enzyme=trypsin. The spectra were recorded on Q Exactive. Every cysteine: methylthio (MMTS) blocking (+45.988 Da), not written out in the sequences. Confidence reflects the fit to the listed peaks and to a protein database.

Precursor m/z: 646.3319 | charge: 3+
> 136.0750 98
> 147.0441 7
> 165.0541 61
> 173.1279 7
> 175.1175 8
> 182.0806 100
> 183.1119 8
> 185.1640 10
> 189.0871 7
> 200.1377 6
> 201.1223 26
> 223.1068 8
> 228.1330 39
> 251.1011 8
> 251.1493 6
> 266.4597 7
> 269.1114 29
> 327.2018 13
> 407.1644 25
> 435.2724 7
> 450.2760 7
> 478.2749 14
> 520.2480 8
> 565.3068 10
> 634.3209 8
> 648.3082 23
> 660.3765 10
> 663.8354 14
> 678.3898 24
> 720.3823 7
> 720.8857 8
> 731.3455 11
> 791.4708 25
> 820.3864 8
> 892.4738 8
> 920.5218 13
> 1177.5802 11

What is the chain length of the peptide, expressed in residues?
Residues: 17.

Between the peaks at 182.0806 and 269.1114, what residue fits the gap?
The step is 87.0308; serine (S) has residue mass 87.0320 and matches it.

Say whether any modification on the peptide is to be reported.
None to report.

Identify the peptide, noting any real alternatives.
{"LNIHSIIEPGHDLQTSY": "99%"}

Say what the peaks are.
immonium Y: 136.0750
internal SI-28: 173.1279
y1: 182.0806
internal SI-18: 183.1119
internal TS: 189.0871
a2: 200.1377
internal SI: 201.1223
b2: 228.1330
y2-18: 251.1011
internal IH: 251.1493
y2: 269.1114
internal PGHD: 407.1644
b4: 478.2749
internal PGHDL: 520.2480
b5: 565.3068
internal PGHDLQ: 648.3082
b6-18: 660.3765
b12(2+): 663.8354
b6: 678.3898
b13(2+): 720.3823
b13(2+)+i: 720.8857
b7: 791.4708
b8: 920.5218